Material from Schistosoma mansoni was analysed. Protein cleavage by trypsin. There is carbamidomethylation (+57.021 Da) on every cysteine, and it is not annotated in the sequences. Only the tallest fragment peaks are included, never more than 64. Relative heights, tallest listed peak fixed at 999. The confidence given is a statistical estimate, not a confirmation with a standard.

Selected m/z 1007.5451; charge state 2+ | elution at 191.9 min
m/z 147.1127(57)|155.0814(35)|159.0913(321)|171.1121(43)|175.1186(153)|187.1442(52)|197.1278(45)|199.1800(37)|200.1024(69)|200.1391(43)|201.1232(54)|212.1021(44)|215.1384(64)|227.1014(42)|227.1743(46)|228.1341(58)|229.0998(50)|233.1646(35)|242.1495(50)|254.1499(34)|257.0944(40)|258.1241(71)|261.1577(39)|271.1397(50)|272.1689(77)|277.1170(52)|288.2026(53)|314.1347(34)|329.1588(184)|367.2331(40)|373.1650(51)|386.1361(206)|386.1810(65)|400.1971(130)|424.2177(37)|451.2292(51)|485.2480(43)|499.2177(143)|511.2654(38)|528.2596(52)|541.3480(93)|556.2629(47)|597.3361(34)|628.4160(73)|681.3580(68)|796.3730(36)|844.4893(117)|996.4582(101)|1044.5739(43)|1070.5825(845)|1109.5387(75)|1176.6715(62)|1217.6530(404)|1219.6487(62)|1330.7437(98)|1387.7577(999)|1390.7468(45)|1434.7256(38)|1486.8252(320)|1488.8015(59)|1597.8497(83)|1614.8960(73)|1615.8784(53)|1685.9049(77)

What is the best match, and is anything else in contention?
AAWAQVGLFPESELLNLR
Match confidence: firm

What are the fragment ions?
immonium W	159.0913
int. GL	171.1121
y1	175.1186
int. LL-CO	199.1800
int. AQ	200.1024
int. QV-CO	200.1391
int. PE	227.1014
int. LL	227.1743
int. QV	228.1341
int. LF-CO	233.1646
int. AW	258.1241
int. LF	261.1577
y2	288.2026
int. PES	314.1347
b3	329.1588
int. WAQ	386.1810
b4	400.1971
int. WAQV	485.2480
b5	528.2596
int. PESEL	556.2629
y5	628.4160
y7	844.4893
y9	1070.5825
y10	1217.6530
y11	1330.7437
y12	1387.7577
y13	1486.8252
y14-NH3	1597.8497
y14	1614.8960
y15	1685.9049

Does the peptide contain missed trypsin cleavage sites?
No missed cleavages.

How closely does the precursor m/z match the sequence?
The error is +3.6 ppm, given a calculated m/z of 1007.5415.

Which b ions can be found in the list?
b3, b4 and b5.